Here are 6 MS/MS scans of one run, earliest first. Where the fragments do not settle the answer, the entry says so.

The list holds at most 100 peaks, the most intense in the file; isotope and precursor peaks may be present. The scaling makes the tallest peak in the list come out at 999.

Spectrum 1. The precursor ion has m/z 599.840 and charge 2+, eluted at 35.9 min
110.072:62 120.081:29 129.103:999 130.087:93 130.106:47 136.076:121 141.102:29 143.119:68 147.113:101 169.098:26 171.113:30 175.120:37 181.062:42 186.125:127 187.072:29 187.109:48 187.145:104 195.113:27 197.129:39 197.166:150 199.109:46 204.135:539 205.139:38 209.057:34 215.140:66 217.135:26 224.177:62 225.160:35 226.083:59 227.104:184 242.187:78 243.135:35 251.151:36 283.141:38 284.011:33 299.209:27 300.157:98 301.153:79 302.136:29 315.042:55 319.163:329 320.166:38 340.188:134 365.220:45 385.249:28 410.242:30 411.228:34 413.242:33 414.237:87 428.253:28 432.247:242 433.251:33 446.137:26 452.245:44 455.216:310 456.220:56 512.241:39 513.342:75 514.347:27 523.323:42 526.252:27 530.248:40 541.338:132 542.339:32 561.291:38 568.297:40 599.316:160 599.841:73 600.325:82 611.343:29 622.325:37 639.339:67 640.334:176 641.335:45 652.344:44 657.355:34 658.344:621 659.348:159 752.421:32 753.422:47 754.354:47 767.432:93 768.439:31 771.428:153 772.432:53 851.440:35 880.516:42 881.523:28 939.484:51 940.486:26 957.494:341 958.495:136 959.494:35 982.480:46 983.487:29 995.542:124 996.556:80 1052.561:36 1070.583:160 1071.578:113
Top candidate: KLGELPEIN[+0.9840]GK
Confidence: 99%
Marked peaks: y1-H2O at 129.103, y1-NH3 at 130.087, y1-H2O+i at 130.106, LG-CO internal at 143.119, y1 at 147.113, LG internal at 171.113, y2-H2O at 186.125, GE internal at 187.072, y2-NH3 at 187.109, PE-CO internal at 199.109, y2 at 204.135, y2+i at 205.139, EL-CO internal at 215.140, b2-H2O at 224.177, b2-NH3 at 225.160, PE internal at 227.104, b2 at 242.187, EL internal at 243.135, b3 at 299.209, LGE internal at 300.157, y3-H2O at 301.153, y3-NH3 at 302.136, y3 at 319.163, y3+i at 320.166, ELP internal at 340.188, b4-H2O at 410.242, b4-NH3 at 411.228, LGEL internal at 413.242, y4-H2O at 414.237, b4 at 428.253, y4 at 432.247, y4+i at 433.251, PEIN[+0.9840] internal at 455.216, PEIN[+0.9840] internal+i at 456.220, a5 at 513.342, a5+i at 514.347, b5-H2O at 523.323, b5 at 541.338, b5+i at 542.339, y5 at 561.291, precursor^2 at 599.841, y6-H2O at 640.334, y6-H2O+i at 641.335, y6 at 658.344, y6+i at 659.348, y7-H2O at 753.422, b7 at 767.432, b7+i at 768.439, y7 at 771.428, y7+i at 772.432, b8 at 880.516, b8+i at 881.523, y9-H2O at 939.484, y9-H2O+i at 940.486, y9 at 957.494, y9+i at 958.495, y9+2i at 959.494, b9 at 995.542, b10 at 1052.561, y10 at 1070.583, y10+i at 1071.578

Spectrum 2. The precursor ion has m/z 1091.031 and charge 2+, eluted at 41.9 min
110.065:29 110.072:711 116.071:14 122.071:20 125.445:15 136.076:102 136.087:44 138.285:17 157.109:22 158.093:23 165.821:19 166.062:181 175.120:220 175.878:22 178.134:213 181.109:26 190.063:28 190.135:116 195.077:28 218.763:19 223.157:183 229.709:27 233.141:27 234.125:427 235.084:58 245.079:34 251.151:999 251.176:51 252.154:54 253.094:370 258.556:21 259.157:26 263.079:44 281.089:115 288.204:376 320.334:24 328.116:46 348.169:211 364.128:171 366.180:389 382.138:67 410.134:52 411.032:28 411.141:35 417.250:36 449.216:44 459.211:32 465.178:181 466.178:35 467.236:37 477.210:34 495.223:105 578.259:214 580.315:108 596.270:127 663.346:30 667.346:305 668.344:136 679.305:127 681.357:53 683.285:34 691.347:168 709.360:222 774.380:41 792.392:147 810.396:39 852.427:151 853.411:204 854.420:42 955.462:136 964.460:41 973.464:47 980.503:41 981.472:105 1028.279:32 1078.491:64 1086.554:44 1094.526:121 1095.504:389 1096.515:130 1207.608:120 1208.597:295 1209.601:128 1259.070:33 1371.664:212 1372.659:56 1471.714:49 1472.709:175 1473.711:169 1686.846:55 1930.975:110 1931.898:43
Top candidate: LHDETLTYLNQGQ[+0.9840]SYEIR
Confidence: 75%
Next best: LHDETLTYLNQ[+0.9840]GQSYEIR, 25%
Marked peaks, assuming the first: immonium H at 110.072, immonium Y at 136.076, y1-H2O at 157.109, y1-NH3 at 158.093, y1 at 175.120, a2 at 223.157, b2-H2O at 233.141, DE internal at 245.079, b2 at 251.151, b2+i at 252.154, HD internal at 253.094, y2 at 288.204, b3-H2O at 348.169, HDE-H2O internal at 364.128, b3 at 366.180, HDE internal at 382.138, y3 at 417.250, DETL internal at 459.211, b4-H2O at 477.210, b4 at 495.223, b5-H2O at 578.259, y4 at 580.315, b5 at 596.270, y5 at 667.346, y5+i at 668.344, a6 at 681.357, b6-H2O at 691.347, b6 at 709.360, b7-H2O at 792.392, b7 at 810.396, y7 at 853.411, y7+i at 854.420, b8-H2O at 955.462, b8 at 973.464, y8 at 981.472, y9-NH3 at 1078.491, b9 at 1086.554, y9 at 1095.504, y9+i at 1096.515, y10 at 1208.597, y10+i at 1209.601, y11 at 1371.664, y11+i at 1372.659, y12 at 1472.709, y12+i at 1473.711, y14 at 1686.846

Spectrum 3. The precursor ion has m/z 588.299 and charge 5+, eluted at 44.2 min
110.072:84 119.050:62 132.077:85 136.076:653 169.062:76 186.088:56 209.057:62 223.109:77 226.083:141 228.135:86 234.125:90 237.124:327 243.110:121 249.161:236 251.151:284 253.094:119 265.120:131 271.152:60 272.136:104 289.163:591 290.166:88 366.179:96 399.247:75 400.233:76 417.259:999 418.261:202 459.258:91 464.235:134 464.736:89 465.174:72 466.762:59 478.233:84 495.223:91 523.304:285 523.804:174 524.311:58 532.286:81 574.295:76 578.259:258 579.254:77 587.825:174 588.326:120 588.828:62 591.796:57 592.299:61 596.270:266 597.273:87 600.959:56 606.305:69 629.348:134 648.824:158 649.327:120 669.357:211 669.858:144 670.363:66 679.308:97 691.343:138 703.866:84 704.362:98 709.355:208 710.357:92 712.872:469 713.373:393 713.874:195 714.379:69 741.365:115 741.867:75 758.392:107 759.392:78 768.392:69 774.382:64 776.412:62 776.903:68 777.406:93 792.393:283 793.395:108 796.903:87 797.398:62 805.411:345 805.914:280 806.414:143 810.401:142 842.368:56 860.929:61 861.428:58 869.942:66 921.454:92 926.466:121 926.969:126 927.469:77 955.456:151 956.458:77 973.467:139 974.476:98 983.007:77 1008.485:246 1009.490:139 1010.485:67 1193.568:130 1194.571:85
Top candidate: LHDETLTYLNQGQSYEIRMLDNRK
Confidence: 99%
Marked peaks: immonium H at 110.072, immonium Y at 136.076, QG internal at 186.088, LN internal at 228.135, TY-CO internal at 237.124, NQ internal at 243.110, b2 at 251.151, HD internal at 253.094, TY internal at 265.120, NR internal at 271.152, b3 at 366.179, y3-H2O at 399.247, y3-NH3 at 400.233, y3 at 417.259, y3+i at 418.261, y7^2 at 466.762, b8-H2O^2 at 478.233, b4 at 495.223, y8^2 at 523.304, y8^2+i at 523.804, y8^2+2i at 524.311, y4 at 532.286, b5-H2O at 578.259, b10-H2O^2 at 591.796, b10-H2O^2+i at 592.299, b5 at 596.270, b5+i at 597.273, y10^2 at 669.357, y10^2+i at 669.858, y10^2+2i at 670.363, b6-H2O at 691.343, y11-H2O^2 at 703.866, y11-NH3^2 at 704.362, b6 at 709.355, b6+i at 710.357, y11^2 at 712.872, y11^2+i at 713.373, y11^2+2i at 713.874, y11^2+3i at 714.379, y12-NH3^2 at 768.392, y6 at 776.412, y12^2 at 776.903, y12^2+i at 777.406, b7-H2O at 792.393, b7-H2O+i at 793.395, y13-NH3^2 at 796.903, y13^2 at 805.411, y13^2+i at 805.914, y13^2+2i at 806.414, b7 at 810.401, y14-NH3^2 at 860.929, y14-NH3^2+i at 861.428, y15^2 at 926.466, y15^2+i at 926.969, y15^2+2i at 927.469, b8-H2O at 955.456, b8-H2O+i at 956.458, b8 at 973.467, b8+i at 974.476, y16^2 at 983.007

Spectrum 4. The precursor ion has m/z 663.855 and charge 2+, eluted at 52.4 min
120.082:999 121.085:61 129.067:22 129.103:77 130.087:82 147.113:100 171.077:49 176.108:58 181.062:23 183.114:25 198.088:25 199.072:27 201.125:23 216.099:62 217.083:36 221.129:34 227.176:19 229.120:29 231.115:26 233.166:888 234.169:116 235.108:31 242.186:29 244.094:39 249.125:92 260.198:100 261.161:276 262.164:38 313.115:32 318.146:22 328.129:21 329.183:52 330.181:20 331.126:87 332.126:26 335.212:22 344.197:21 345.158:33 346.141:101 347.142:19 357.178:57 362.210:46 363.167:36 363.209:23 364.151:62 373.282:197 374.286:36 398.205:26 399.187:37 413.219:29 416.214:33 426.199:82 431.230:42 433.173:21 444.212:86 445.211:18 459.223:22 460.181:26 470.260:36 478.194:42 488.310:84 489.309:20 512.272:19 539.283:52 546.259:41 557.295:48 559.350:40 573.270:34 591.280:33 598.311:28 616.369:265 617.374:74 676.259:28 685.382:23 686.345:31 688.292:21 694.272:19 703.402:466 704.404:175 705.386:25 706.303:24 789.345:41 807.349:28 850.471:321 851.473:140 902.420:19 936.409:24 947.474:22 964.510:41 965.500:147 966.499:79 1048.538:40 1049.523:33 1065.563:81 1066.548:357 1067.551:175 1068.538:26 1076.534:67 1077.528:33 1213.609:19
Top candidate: LFTN[+0.9840]FSGADLLK
Confidence: 99%
Marked peaks: immonium F at 120.082, immonium F+i at 121.085, GA internal at 129.067, y1-H2O at 129.103, y1-NH3 at 130.087, y1 at 147.113, SGA-H2O internal at 198.088, TN[+0.9840]-H2O internal at 199.072, DL-CO internal at 201.125, SGA internal at 216.099, TN[+0.9840] internal at 217.083, FT-CO internal at 221.129, LL internal at 227.176, DL internal at 229.120, FT-H2O internal at 231.115, a2 at 233.166, a2+i at 234.169, FS internal at 235.108, y2-H2O at 242.186, GAD internal at 244.094, FT internal at 249.125, y2 at 260.198, b2 at 261.161, b2+i at 262.164, SGAD internal at 331.126, SGAD internal+i at 332.126, b3-H2O at 344.197, FTN[+0.9840]-H2O internal at 346.141, FTN[+0.9840]-H2O internal+i at 347.142, GADL internal at 357.178, b3 at 362.210, FSGA internal at 363.167, FTN[+0.9840] internal at 364.151, y3 at 373.282, y3+i at 374.286, b4-H2O at 459.223, y4 at 488.310, y4+i at 489.309, y5 at 559.350, y11-H2O^2 at 598.311, y6 at 616.369, y6+i at 617.374, y7 at 703.402, y7+i at 704.404, y8 at 850.471, y8+i at 851.473, b9-H2O at 936.409, y9 at 965.500, y9+i at 966.499, y10-H2O at 1048.538, y10-NH3 at 1049.523, y10 at 1066.548, y10+i at 1067.551, y11 at 1213.609

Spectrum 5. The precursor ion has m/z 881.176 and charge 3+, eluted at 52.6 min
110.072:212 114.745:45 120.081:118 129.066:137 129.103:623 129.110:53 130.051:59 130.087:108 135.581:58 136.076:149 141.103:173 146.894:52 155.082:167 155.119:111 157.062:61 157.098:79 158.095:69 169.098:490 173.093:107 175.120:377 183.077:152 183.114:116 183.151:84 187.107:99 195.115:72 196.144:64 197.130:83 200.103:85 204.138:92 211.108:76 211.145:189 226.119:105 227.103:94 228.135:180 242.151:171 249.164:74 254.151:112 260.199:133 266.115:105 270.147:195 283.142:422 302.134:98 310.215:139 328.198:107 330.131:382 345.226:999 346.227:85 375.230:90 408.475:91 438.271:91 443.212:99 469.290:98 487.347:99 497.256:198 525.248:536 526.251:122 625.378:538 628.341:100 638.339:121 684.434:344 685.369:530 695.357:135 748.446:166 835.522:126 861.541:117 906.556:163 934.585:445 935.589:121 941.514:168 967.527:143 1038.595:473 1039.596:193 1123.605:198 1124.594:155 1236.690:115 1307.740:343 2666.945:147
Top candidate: GVAGALRPLVQATVPATPEQPVLDLK via the M+1 peak
Confidence: 85%
Marked peaks: a2 at 129.103, y1-NH3 at 130.087, b2 at 157.098, AGA internal at 200.103, b3 at 228.135, GAL internal at 242.151, y2 at 260.199, PAT internal at 270.147, PLV internal at 310.215, y3 at 375.230, PLVQ internal at 438.271, b6 at 469.290, b7 at 625.378, y6 at 684.434, b9 at 835.522, b10 at 934.585, b10+i at 935.589, y8 at 941.514, y9 at 1038.595, y9+i at 1039.596, y12 at 1307.740

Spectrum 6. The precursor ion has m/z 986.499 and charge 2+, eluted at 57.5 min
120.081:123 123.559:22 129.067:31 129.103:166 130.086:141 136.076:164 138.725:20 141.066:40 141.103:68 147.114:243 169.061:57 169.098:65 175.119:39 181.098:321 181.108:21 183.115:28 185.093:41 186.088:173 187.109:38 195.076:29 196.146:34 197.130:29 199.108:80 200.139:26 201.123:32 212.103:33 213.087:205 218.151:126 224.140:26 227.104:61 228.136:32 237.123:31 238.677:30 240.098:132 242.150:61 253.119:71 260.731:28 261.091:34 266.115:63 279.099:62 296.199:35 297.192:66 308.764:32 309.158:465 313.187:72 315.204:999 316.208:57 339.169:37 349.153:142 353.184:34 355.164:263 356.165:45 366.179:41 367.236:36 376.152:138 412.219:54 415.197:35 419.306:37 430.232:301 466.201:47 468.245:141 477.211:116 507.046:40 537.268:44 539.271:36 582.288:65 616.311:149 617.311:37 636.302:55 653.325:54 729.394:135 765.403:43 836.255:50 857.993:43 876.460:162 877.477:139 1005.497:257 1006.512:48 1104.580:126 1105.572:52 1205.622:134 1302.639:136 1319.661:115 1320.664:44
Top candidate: [+42.0106]-TNPSQLNAVEFLWDPAK
Confidence: 99%
Marked peaks: immonium F at 120.081, y1-H2O at 129.103, y1-NH3 at 130.086, PA-CO internal at 141.103, y1 at 147.114, PA internal at 169.098, PS internal at 185.093, NA internal at 186.088, y2-H2O at 200.139, y2-NH3 at 201.123, NP internal at 212.103, DP internal at 213.087, y2 at 218.151, LN internal at 228.136, b2-H2O at 240.098, QL internal at 242.150, y3-H2O at 297.192, y3 at 315.204, y3+i at 316.208, b3 at 355.164, b3+i at 356.165, y4-H2O at 412.219, LWD internal at 415.197, y4 at 430.232, y5 at 616.311, y5+i at 617.311, y6 at 729.394, y7 at 876.460, y8 at 1005.497, y9 at 1104.580

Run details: Organism(s): Homo sapiens. The protease used was trypsin. These are HCD spectra.